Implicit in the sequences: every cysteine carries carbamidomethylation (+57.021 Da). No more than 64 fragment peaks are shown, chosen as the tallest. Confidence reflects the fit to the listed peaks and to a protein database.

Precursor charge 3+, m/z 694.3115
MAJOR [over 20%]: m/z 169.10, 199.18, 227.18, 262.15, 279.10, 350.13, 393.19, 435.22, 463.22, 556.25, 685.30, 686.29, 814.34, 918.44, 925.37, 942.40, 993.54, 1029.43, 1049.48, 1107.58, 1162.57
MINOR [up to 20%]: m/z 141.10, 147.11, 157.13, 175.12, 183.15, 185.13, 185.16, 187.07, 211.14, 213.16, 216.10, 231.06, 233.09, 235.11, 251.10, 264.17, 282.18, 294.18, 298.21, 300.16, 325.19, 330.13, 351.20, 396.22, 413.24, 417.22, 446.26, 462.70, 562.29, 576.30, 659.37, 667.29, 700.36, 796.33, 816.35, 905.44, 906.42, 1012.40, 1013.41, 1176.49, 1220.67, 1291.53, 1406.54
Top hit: YDAILVDDFSQEEYMSR (prob. 0.99)
Calculated monoisotopic mass: 2079.9095 Da
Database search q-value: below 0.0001
Measured neutral mass: 2079.913 Da
Order not shown by the fragments: Y1-D2
Ion assignments: [(157.13, "int. AI-CO"), (175.12, "y1+"), (185.13, "int. AI"), (185.16, "int. LV-CO"), (187.07, "int. DA"), (213.16, "int. LV"), (216.10, "int. SQ"), (231.06, "int. DD"), (235.11, "int. FS"), (251.10, "a2+"), (262.15, "y2+"), (279.10, "b2+"), (298.21, "int. AIL"), (300.16, "int. DAI"), (330.13, "int. VDD"), (350.13, "b3+"), (393.19, "y3+"), (413.24, "int. DAIL"), (435.22, "a4+"), (462.70, "y7-H2O++"), (463.22, "b4+"), (556.25, "y4+"), (576.30, "b5+"), (667.29, "y5-H2O+"), (685.30, "y5+"), (796.33, "y6-H2O+"), (814.34, "y6+"), (925.37, "y7-NH3+"), (942.40, "y7+"), (1012.40, "y8-NH3+"), (1029.43, "y8+"), (1176.49, "y9+"), (1291.53, "y10+"), (1406.54, "y11+")]
Likely also present: ILLMDDEIDALK (2+), giving y1+ 147.11, b2+ 227.18, y4+ 446.26, y8+ 918.44, y9+ 1049.48, y10+ 1162.57

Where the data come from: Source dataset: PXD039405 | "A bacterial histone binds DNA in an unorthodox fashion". Digestion was done with trypsin. Method used for fragmentation: HCD.